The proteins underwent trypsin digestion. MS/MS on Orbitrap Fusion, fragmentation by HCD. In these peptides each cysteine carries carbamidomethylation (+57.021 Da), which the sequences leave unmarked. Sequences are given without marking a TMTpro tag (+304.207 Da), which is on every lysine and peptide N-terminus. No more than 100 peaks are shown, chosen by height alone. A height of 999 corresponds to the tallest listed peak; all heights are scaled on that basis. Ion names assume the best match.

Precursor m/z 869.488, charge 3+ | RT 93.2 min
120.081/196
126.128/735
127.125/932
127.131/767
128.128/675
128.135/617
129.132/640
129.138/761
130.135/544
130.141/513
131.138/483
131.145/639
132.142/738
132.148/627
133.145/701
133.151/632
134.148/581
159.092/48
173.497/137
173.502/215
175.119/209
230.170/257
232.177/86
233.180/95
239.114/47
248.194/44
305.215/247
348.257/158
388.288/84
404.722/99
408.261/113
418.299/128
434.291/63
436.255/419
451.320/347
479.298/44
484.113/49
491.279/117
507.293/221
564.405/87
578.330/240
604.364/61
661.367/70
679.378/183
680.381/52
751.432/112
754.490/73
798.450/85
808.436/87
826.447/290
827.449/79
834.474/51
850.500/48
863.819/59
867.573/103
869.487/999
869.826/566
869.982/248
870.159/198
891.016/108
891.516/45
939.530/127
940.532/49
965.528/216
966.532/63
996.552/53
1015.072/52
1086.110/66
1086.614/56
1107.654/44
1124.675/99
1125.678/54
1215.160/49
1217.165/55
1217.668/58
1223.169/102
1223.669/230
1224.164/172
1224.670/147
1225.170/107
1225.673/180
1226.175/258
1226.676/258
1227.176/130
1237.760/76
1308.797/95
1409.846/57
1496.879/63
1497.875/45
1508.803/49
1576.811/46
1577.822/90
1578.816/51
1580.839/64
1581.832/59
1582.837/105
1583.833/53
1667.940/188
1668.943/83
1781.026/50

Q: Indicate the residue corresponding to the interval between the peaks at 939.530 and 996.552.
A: Gap 57.022: glycine (G), residue mass 57.021.

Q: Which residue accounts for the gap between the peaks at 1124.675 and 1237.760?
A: The match is leucine or isoleucine (L/I): gap 113.085, residue mass 113.084.

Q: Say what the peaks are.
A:
ion	m/z
y1	175.119
y3	754.490
y4	867.573
y4++	434.291
y6	1124.675
y7	1237.760
y8	1308.797
y9	1409.846
y10	1496.879
y12	1667.940
y12++	834.474
y13	1781.026
y13++	891.016
y15++	1015.072
y17++	1086.110
b1	436.255
b2	507.293
b3	578.330
b4	679.378
b5	826.447
b6	939.530
b7	996.552
y6-NH3	1107.654
b4-H2O	661.367
b5-H2O	808.436
a1	408.261
a2	479.298
a5	798.450
prec-NH3+++	863.819
prec+++	869.487
Imm-F	120.081
intact tag	305.215
reporter	126.128
reporter	127.125
reporter	127.131
reporter	128.128
reporter	128.135
reporter	129.132
reporter	129.138
reporter	130.135
reporter	130.141
reporter	131.138
reporter	131.145
reporter	132.142
reporter	132.148
reporter	133.145
reporter	133.151
reporter	134.148
b4 M+1	680.381
b5 M+1	827.449
prec+++ M+1	869.826
prec+++ M+2	870.159
y13++ M+1	891.516
b6 M+1	940.532
y17++ M+1	1086.614
y6 M+1	1125.678
y10 M+1	1497.875
y12 M+1	1668.943

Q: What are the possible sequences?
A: MAATFIGNSTAIQELFKR, 99%
Probably co-isolated: ADIFVDPVLHTACALDIK, 3+, precursor 869.49. Ions: y1 451.320, b2 491.279, y2 564.405, b3 604.364, b4 751.432, b5 850.500, b6 965.528